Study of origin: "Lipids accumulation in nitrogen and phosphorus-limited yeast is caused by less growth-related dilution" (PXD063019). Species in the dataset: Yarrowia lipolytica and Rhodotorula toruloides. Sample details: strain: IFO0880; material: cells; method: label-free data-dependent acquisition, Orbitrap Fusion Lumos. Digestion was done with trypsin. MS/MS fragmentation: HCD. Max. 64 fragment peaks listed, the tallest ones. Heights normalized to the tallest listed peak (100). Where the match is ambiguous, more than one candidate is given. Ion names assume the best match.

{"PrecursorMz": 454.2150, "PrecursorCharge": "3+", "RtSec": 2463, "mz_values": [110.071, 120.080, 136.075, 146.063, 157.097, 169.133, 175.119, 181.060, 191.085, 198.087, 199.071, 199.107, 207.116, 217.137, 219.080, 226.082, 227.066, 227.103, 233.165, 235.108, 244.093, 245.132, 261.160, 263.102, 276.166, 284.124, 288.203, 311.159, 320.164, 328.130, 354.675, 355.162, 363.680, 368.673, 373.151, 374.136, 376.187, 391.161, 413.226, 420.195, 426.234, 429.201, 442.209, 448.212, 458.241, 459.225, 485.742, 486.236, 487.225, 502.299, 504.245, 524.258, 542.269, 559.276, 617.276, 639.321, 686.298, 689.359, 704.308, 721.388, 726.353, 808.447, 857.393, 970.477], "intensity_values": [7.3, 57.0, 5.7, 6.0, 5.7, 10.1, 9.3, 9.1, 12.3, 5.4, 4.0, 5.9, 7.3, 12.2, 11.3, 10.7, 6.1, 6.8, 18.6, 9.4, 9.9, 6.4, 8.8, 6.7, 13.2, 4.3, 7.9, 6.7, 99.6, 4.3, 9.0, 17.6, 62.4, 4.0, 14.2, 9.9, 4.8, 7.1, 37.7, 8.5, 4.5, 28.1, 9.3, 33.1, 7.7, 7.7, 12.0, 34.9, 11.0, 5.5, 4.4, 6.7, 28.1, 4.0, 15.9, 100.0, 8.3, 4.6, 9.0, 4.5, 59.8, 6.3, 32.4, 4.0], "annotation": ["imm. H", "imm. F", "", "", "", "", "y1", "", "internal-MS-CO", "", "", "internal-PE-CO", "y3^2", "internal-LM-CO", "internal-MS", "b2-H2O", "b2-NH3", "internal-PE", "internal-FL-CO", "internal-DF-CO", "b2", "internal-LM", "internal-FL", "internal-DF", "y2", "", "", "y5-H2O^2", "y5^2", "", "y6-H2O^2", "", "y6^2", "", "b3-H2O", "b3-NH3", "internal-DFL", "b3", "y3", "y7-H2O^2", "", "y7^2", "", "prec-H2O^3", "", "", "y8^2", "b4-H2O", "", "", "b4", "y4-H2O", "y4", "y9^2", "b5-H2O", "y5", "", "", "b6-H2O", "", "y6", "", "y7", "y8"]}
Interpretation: QDFLMSPEHTR
How sure: almost certain
Alternatives: none
Mods: none
Chemical formula: C58H89N17O19S
Calculated mass: 1359.6241 Da
Share of listed intensity explained: 85%
Backbone bonds with an ion: 9 of 10
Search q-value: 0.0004